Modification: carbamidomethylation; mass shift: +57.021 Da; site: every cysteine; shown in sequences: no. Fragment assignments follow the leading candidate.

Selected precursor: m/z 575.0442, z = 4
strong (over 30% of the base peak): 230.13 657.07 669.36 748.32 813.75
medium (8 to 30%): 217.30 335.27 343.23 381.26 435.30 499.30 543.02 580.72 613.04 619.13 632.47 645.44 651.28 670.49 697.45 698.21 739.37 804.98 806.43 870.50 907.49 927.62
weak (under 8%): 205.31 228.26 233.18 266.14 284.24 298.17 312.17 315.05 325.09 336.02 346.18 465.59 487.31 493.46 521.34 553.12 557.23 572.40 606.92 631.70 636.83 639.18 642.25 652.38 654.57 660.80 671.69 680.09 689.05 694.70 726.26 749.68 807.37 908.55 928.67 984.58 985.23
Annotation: {"y(3)": 435.30, "y(4)": 572.40, "y(5)": 669.36, "y(5)++": 335.27, "y(6)": 806.43, "y(7)": 907.49, "y(10)++": 632.47, "y(12)++": 748.32, "y(12)+++": 499.30, "y(13)++": 813.75, "y(13)+++": 543.02, "y(14)++": 870.50, "y(14)+++": 580.72, "y(15)++": 927.62, "y(16)++": 984.58, "y(16)+++": 657.07, "b(2)": 217.30, "y(12)-H2O++": 739.37, "y(13)-H2O++": 804.98, "b(3)-H2O": 312.17, "y(5) isotope": 670.49, "y(6) isotope": 807.37, "y(7) isotope": 908.55}
Possible peptides:
1. ESLNNLMTMLN[Deamidated]KTHPHFIR [very likely, 90%]
Modified residues: deamidation on N11
Molecular formula: C100H161N29O29S2
Monoisotopic mass: 2296.1456 Da
Error: +0.9 ppm
Share of listed intensity explained: 60%
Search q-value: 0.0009
Species: Caenorhabditis elegans
Neutral mass: 2296.148 Da
Order not shown by the fragments: E1-S2, T8-M9, L10-K12, F17-R19

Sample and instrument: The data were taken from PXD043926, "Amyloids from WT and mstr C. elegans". Species of origin: Caenorhabditis elegans. Sample details: strain: N2; genotype: wild type; material: whole worms; time: young adult; extract: amyloid enrichment (water-recovered, NaCl-precipitated insoluble fraction). The digest was prepared with trypsin. Recorded with HCD fragmentation (instrument: Orbitrap Fusion Lumos). The fragment scans are low resolution (about ±0.5 m/z).